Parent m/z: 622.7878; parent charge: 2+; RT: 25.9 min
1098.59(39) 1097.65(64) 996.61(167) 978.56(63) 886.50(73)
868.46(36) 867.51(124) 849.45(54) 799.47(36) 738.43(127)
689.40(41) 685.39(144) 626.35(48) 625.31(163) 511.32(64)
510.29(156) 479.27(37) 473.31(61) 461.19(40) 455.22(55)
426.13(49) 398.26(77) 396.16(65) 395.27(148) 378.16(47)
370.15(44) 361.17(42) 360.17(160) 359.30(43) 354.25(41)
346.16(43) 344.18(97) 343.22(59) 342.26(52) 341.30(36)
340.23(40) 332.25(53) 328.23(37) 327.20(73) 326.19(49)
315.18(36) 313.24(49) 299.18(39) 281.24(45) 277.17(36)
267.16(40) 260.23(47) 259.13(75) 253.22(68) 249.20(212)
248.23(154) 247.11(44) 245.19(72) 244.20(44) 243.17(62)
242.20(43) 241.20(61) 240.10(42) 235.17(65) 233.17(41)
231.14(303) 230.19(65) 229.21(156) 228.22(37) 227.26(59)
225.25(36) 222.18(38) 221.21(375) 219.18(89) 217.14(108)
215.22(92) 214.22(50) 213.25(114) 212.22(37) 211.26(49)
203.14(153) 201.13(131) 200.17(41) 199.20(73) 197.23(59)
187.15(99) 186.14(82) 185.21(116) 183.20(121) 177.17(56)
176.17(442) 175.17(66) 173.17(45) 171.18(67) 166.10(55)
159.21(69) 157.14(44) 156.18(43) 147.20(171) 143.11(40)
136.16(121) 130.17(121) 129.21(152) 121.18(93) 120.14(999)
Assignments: [(147.20, "y1"), (248.23, "y2"), (395.27, "y3"), (510.29, "y4"), (625.31, "y5"), (738.43, "y6"), (867.51, "y7"), (996.61, "y8"), (1097.65, "y9"), (249.20, "b2"), (378.16, "b3"), (129.21, "y1-H2O"), (849.45, "y7-H2O"), (978.56, "y8-H2O"), (231.14, "b2-H2O"), (360.17, "b3-H2O"), (221.21, "a2"), (479.27, "a4"), (361.17, "b3-H2O iso1"), (511.32, "y4 iso1"), (626.35, "y5 iso1"), (868.46, "y7 iso1")]
Proposed peptide: FTEEIDDFTK
Estimated confidence: 0.99
Mods: none; Chemical formula: C56H81N11O21; Calculated monoisotopic mass: 1243.5608 Da; Error: +0.2 ppm; Matched intensity: 31%; Observed mass: 1243.561 Da; Peptide ends: one end was not made by the enzyme; Order not shown by the fragments: none

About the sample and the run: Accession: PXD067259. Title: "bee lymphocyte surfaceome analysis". The biological source of the sample is Apis mellifera. Sample details: material: hemocytes; extract: cell-surface tryptic shaving peptides. The proteins had been digested by trypsin. Data were collected with HCD fragmentation on Orbitrap Exploris 240. Low-resolution MS/MS; allow 0.5 m/z on fragment masses.